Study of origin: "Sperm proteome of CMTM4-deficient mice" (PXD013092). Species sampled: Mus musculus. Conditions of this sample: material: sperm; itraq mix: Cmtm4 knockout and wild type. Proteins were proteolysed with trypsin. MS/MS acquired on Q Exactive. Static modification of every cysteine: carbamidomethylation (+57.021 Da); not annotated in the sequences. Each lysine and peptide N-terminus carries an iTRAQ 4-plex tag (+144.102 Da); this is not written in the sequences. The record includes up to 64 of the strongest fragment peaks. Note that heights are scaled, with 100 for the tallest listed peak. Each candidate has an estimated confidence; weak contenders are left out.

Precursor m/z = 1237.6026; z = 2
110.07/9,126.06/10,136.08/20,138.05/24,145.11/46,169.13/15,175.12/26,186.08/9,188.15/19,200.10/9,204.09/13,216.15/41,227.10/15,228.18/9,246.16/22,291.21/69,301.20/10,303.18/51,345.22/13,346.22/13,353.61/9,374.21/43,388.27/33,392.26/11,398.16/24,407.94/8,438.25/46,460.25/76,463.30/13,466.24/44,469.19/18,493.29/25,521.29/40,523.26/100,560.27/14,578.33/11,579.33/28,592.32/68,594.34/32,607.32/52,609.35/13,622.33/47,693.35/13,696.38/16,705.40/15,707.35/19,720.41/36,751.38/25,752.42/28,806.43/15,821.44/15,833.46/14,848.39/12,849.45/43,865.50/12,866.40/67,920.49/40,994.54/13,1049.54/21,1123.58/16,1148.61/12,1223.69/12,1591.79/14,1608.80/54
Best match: ASYGVEDPEYAVTQLAQTTMR [99%]
Modifications: only the fixed ones
Elemental formula: C104[13C]3H168N27[15N]O37S
Calculated monoisotopic mass: 2473.1917 Da
Share of listed intensity explained: 42%
Bond coverage: 11 of 20
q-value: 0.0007
Source protein: Stomatin-like protein 2, mitochondrial (Stoml2, Q99JB2)
Residues: 115-135
Species: Mus musculus
Observed mass: 2473.191 Da
Residues whose order the peaks leave open: P8-A11, T13-L15, A16-M20
Assigned peaks:
imm. Y: 136.08
intact tag: 145.11
y1: 175.12
a1: 188.15
b1: 216.15
b2: 303.18
a3: 438.25
b3: 466.24
b4: 523.26
internal-PEYAV: 560.27
a5: 594.34
b5: 622.33
y6: 707.35
b6: 751.38
b7-H2O: 848.39
b7: 866.40
y9: 1049.54
y10: 1148.61
y14-NH3: 1591.79
y14: 1608.80